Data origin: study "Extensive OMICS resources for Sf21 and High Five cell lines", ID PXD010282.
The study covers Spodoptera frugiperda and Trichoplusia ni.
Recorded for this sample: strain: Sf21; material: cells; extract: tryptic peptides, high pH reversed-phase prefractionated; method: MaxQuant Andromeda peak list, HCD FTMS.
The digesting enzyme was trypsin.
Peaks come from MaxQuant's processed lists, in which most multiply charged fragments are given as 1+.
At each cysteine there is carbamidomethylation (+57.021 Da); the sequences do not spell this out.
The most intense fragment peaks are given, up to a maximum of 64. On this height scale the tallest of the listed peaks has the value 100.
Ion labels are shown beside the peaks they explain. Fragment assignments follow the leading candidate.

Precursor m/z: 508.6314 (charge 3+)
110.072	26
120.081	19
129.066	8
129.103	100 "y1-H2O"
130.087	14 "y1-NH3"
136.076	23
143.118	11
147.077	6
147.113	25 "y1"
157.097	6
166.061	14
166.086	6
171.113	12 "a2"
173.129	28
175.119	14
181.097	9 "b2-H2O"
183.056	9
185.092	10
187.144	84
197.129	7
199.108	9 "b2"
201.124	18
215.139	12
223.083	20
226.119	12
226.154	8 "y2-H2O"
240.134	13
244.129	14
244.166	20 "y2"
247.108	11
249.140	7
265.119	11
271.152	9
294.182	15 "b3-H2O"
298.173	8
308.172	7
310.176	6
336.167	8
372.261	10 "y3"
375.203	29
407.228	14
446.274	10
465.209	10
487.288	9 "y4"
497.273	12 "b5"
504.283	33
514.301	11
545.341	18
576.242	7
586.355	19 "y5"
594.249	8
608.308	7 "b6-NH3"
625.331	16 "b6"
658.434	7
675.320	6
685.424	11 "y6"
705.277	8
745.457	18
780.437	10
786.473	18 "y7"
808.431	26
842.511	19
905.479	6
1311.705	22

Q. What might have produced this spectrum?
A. {"PTLGQQITVVDKPK": "99%"}

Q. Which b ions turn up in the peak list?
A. b2, b5 and b6.